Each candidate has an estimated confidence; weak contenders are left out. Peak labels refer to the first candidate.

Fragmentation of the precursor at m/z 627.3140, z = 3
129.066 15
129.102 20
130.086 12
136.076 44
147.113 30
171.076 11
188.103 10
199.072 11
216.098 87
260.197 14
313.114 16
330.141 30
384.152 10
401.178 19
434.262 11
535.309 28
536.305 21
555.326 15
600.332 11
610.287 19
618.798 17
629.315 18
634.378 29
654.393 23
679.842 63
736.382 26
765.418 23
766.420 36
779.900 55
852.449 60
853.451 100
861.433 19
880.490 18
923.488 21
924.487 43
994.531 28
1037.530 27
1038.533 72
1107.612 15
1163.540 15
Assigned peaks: 136.076 immonium Y, 629.315 y12²⁺, 679.842 y13²⁺, 736.382 y14²⁺, 779.900 y15²⁺, 861.433 y16²⁺
Best candidate: ASYSLTADRGPANVTNSR
Certainty: very likely, 90%
Chemical formula: C77H126N26O29; Monoisotopic mass: 1878.9184 Da; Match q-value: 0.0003; Precursor neutral mass: 1878.920 Da; Order not shown by the fragments: A1-S2, A7-R18
Likely interfering peptide: TNNASMVTSSLK [z=2] - 147.113 y1, 216.098 b2, 260.197 y2, 330.141 b3, 401.178 b4, 434.262 y4, 535.309 y5, 634.378 y6, 765.418 y7, 852.449 y8, 923.488 y9, 1037.530 y10

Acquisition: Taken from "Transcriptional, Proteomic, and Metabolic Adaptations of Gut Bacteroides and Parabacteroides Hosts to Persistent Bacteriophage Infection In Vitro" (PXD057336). The protein sample was treated with trypsin for digestion. Instrument used: Orbitrap Exploris 480. Fragmentation used: HCD.